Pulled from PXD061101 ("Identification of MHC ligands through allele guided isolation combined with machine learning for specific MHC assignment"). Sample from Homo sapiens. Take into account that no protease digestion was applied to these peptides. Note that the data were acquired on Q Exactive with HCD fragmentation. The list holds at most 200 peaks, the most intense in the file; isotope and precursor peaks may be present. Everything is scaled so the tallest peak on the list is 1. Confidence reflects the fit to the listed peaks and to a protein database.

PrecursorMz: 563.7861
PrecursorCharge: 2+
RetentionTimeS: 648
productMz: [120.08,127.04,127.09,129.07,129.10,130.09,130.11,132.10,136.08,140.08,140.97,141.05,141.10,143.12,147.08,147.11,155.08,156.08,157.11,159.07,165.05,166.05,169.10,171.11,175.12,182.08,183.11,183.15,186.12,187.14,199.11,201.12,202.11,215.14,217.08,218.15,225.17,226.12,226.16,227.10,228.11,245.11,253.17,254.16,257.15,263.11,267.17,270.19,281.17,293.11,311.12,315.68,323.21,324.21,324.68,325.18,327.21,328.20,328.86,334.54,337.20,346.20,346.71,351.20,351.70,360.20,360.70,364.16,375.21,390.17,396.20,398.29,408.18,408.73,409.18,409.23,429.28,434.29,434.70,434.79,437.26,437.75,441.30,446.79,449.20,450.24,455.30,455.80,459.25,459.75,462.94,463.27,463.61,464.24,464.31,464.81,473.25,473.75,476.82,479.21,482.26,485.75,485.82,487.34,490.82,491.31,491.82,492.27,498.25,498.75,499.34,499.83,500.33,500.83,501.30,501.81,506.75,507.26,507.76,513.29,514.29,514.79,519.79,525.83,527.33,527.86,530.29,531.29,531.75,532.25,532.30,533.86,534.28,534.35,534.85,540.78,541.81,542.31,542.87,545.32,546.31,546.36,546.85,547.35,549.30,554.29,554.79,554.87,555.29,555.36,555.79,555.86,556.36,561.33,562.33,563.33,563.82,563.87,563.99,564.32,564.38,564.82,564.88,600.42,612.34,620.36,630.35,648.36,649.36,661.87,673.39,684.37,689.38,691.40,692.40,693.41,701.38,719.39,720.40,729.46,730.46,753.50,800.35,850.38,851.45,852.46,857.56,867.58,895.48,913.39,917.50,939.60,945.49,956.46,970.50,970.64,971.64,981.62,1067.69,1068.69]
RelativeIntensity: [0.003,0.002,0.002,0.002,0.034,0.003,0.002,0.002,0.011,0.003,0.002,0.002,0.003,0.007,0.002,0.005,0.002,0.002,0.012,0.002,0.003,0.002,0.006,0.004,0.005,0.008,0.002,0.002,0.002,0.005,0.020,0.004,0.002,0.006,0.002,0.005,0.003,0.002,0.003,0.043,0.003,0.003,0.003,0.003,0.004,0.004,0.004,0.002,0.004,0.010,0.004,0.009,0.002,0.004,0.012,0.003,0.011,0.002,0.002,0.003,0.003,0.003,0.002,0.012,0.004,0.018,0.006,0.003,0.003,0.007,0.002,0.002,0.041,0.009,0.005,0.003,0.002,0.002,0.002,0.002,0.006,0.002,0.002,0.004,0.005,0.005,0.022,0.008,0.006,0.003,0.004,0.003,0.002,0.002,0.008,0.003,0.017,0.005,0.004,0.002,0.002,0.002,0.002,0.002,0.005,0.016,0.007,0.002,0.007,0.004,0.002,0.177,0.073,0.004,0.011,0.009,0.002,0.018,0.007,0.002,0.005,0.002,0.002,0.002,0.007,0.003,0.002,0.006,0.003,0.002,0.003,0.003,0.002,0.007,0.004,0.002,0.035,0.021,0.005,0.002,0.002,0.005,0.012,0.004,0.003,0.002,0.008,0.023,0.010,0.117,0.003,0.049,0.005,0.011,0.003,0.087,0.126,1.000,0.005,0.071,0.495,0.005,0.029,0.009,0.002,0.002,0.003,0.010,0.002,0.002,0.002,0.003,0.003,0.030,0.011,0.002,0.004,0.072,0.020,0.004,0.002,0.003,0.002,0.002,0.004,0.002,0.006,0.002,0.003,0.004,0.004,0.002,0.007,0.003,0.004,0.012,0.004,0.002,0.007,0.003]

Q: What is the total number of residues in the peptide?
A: The peptide is 10 residues long.

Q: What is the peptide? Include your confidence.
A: AVRPHSAPEY
ID confidence: 99%
Other candidates: none

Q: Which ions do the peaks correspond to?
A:
- 182.08: y1+
- 311.12: y2+
- 408.18: y3+
- 479.21: y4+
- 956.46: y8+
- 171.11: b2+
- 327.21: b3+
- 561.33: b5+
- 281.17: b5++
- 648.36: b6+
- 324.68: b6++
- 719.39: b7+
- 360.20: b7++
- 408.73: b8++
- 945.49: b9+
- 473.25: b9++
- 293.11: y2-H2O+
- 390.17: y3-H2O+
- 630.35: b6-H2O+
- 315.68: b6-H2O++
- 701.38: b7-H2O+
- 351.20: b7-H2O++
- 464.24: b9-H2O++
- 143.12: a2+
- 620.36: a6+
- 691.40: a7+
- 917.50: a9+
- 554.79: precursor-H2O++
- 136.08: immonium Y
- 325.18: b6++ M+1
- 351.70: b7-H2O++ M+1
- 360.70: b7++ M+1
- 409.18: y3+ M+1
- 409.23: b8++ M+1
- 473.75: b9++ M+1
- 562.33: b5+ M+1
- 649.36: b6+ M+1
- 692.40: a7+ M+1
- 693.41: a7+ M+2
- 720.40: b7+ M+1

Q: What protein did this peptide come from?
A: Zinc phosphodiesterase ELAC protein 2 (ELAC2, Q9BQ52), residues 164 to 173.